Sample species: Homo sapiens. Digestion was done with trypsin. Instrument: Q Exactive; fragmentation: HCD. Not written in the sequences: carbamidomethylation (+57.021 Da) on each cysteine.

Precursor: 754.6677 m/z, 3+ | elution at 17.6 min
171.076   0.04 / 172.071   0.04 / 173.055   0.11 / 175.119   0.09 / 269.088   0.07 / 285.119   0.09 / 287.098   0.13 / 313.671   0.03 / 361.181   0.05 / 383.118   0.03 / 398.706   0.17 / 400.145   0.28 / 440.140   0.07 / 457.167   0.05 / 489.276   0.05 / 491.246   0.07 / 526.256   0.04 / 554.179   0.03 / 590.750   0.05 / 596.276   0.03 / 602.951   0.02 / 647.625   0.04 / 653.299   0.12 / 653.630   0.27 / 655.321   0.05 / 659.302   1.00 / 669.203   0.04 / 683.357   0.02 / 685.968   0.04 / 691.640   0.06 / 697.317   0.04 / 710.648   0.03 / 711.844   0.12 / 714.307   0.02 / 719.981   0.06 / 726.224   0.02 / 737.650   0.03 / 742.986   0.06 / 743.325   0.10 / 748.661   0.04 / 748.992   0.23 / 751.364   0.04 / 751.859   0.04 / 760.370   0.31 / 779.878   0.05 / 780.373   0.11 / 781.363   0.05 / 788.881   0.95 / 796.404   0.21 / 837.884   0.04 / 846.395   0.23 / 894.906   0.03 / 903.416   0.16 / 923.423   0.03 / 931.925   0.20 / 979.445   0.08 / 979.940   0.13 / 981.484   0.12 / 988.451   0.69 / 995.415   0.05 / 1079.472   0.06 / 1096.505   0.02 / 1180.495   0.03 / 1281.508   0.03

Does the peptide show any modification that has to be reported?
Yes. Modification(s): oxidation on P4, oxidation on P10 and oxidation on P16.

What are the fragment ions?
171.076: internal-P[Oxidation]G, 172.071: internal-GN, 173.055: b2, 175.119: y1, 269.088: b3-H2O, 285.119: internal-GNP[Oxidation], 287.098: b3, 313.671: y5++, 361.181: y3, 383.118: b4-NH3, 398.706: y7++, 400.145: b4, 440.140: b5-NH3, 457.167: b5, 489.276: y4, 491.246: y9++, 554.179: b6-NH3, 596.276: internal-PP[Oxidation]GRDG, 655.321: y12++, 659.302: y19+++, 669.203: b7-NH3, 683.357: y6, 697.317: y20+++, 711.844: y13++, 726.224: b8-NH3, 748.661: prec-H2O+++, 748.992: prec-NH3+++, 751.364: y14-H2O++, 751.859: y14-NH3++, 760.370: y14++, 779.878: y15-H2O++, 780.373: y15-NH3++, 788.881: y15++, 796.404: y7, 837.884: y16-NH3++, 846.395: y16++, 894.906: y17-NH3++, 903.416: y17++, 931.925: y18++, 979.445: y19-H2O++, 979.940: y19-NH3++, 981.484: y9, 988.451: y19++, 1096.505: y10, 1281.508: b13

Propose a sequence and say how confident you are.
1. DGNP[Oxidation]GNDGPP[Oxidation]GRDGQP[Oxidation]GHKGER	very likely, 90%